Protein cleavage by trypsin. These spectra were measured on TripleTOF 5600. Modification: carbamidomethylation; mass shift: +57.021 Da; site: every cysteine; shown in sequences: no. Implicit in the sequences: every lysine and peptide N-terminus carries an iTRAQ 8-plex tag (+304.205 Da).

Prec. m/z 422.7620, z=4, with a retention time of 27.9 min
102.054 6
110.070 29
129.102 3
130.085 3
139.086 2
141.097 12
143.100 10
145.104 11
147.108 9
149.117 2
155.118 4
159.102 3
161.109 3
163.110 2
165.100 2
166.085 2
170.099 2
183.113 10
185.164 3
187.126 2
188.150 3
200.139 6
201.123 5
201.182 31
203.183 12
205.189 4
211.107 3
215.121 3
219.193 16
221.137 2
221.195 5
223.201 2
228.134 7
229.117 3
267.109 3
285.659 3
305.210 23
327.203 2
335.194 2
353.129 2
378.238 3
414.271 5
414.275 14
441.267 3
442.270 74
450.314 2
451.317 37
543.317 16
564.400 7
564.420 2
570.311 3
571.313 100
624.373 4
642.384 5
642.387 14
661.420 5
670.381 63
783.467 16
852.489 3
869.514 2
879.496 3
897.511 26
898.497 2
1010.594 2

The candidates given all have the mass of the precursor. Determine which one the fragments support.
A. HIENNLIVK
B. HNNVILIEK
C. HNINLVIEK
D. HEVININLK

Option D, HEVININLK. Matched b and y ion counts: 2 for A, 2 for B, 2 for C and 8 for D.

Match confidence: 99%
Matched peaks: immonium E 102.05, immonium H 110.07, int(IN-CO) 200.14, int(EV-CO) 201.12, int(EV-H2O) 211.11, int(IN) 228.13, int(EV) 229.12, intact tag 305.21, int(VIN) 327.20, a1 414.28, b1 442.27, y1 451.32, a2 543.32, y2 564.40, b2 571.31, a3 642.39, y3-NH3 661.42, b3 670.38, b4 783.47, a5 869.51, b5-H2O 879.50, b5 897.51, b6 1010.59